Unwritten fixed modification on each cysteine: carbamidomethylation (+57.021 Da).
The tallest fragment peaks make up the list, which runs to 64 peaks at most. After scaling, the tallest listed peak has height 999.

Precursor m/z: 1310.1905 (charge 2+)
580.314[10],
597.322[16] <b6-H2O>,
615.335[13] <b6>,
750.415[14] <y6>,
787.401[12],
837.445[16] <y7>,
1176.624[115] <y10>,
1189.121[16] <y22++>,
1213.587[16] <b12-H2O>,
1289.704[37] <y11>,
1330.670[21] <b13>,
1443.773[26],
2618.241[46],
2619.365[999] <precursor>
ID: LETATVGDETTIVLPELSPLTTYR (90%)
PTMs: none | Precursor error: -1.0 ppm | Intensity explained: 93% | Backbone bonds with an ion: 6 of 23 | Residues the ladder does not order: L1-E2, T3-V6, G7-V13, P15-L17, P19-R24

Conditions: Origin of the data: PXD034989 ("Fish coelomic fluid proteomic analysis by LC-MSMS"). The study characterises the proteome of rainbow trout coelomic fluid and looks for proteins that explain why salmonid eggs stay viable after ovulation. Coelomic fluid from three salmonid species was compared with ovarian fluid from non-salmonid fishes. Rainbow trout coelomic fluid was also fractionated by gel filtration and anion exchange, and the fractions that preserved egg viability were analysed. The digestion used trypsin. Recorded on timsTOF Pro.